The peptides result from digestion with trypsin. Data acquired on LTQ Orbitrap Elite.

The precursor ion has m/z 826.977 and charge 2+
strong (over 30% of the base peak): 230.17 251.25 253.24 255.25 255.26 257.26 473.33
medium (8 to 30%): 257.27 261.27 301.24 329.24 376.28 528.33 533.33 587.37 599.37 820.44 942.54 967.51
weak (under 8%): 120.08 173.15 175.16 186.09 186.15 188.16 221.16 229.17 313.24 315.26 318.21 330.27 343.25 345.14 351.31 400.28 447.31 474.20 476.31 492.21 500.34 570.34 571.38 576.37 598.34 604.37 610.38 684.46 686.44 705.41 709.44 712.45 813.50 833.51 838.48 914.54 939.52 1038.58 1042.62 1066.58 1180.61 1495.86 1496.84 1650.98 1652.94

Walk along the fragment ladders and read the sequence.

With m/z 826.977 and charge 2+, the precursor has a neutral mass of 1651.939 Da.

The y series goes from the C-terminus, and its starting value is water plus a proton (19.018):
y1 376.28: +357.26 = K(+229.16)
y2 473.33: +97.05 = P
y3 587.37: +114.04 = N
y4 686.44: +99.07 = V
y5 833.51: +147.07 = F
Mass difference, last y ion to MH+: 819.44 = an open gap

The b series goes from the N-terminus, and its starting value is a proton (1.007):
b1 329.24: +328.23 = V with the terminal +229.16
b2 476.31: +147.07 = F
b3 533.33: +57.02 = G
b4 604.37: +71.04 = A
b5 705.41: +101.04 = T
b6 820.44: +115.03 = D
b7 967.51: +147.07 = F
b8 1066.58: +99.07 = V
b9 1180.61: +114.03 = N
Last b ion to MH+ minus water: 454.33 = possibly K(+229.16) + P (order not shown)

Calculated mass 1651.934 Da; matched peptide (tmt)-VFGATDFVNPK(tmt).

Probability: 0.99
Fragment assignments: 376.28 y1, 473.33 y2, 587.37 y3, 686.44 y4, 833.51 y5, 329.24 b1, 476.31 b2, 533.33 b3, 604.37 b4, 705.41 b5, 820.44 b6, 967.51 b7, 1066.58 b8, 1180.61 b9, 570.34 y3-NH3, 301.24 a1, 576.37 a4, 1038.58 a8, 1652.94 prec, 345.14 int(GATD), 120.08 immonium F, 230.17 tag ion
Probably mixed in: (tmt)-LGQALTEVYAK(tmt), charge 2, m/z 826.00; its peaks: 400.28 b2, 447.31 y2, 528.33 b3, 599.37 b4, 610.38 y3, 709.44 y4, 712.45 b5, 813.50 b6, 838.48 y5, 942.54 b7